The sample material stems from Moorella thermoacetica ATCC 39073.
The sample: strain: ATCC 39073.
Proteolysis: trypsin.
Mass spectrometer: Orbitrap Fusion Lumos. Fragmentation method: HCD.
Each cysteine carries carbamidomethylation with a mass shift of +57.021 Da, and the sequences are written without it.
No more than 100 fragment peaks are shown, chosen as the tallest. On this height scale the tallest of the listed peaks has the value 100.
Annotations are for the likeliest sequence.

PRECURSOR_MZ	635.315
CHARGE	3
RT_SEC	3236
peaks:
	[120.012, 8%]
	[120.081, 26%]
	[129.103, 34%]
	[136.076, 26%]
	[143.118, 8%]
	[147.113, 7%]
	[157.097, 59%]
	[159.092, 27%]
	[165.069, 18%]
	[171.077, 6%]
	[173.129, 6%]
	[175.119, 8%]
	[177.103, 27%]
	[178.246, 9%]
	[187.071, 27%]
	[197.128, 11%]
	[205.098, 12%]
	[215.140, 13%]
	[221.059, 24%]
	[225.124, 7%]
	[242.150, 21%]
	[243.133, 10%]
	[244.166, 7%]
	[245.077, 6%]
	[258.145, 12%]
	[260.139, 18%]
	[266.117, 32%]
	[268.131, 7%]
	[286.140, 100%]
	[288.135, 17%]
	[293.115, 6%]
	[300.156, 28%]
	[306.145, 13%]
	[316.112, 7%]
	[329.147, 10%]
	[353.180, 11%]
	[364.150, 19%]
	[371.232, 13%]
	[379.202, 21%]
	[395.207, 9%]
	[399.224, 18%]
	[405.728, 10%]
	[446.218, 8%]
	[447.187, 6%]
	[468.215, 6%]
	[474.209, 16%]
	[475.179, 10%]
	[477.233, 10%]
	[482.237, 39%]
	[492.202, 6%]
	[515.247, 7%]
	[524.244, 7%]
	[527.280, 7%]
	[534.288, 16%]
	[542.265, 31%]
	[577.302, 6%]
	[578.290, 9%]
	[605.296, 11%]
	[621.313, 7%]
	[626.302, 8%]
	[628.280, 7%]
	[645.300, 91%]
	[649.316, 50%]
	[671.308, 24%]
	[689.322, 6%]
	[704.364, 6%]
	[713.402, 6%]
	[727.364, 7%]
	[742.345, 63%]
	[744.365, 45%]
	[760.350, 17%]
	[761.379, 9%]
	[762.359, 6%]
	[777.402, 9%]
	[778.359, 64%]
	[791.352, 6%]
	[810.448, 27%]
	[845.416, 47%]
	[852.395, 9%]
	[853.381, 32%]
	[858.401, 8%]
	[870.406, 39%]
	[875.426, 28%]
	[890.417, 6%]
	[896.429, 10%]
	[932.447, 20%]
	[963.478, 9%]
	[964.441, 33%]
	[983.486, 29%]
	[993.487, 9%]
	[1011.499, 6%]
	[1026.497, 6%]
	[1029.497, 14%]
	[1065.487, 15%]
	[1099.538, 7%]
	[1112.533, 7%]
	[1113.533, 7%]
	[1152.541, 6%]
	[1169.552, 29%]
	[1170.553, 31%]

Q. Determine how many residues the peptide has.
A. Residue count: 17.

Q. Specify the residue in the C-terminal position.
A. That is arginine (R).

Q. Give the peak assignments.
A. 175.12: y1+ +R, 395.21: y3+ +YG, 482.24: y4+ +S, 645.30: y5+ +Y, 744.37: y6+ +V, 845.42: y7+ +T, 932.45: y8+ +S, 1029.50: y9+ +P, 515.25: y9++, 704.36: b6+, 761.38: b7+ +G, 875.43: b8+ +N, 628.28: y5-NH3+, 1011.50: y9-H2O+, 858.40: b8-NH3+, 621.31: b12-H2O++, 268.13: internal-PST-H2O, 286.14: internal-PST, 316.11: internal-DEA, 120.08: imm(F), 136.08: imm(Y)

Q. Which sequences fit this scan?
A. {"LKDEAFGNPSTVYSYGR": "high, 99%"}

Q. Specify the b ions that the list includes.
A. b6, b7 and b8.

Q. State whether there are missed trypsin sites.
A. Missed cleavage count: 1; located after K2.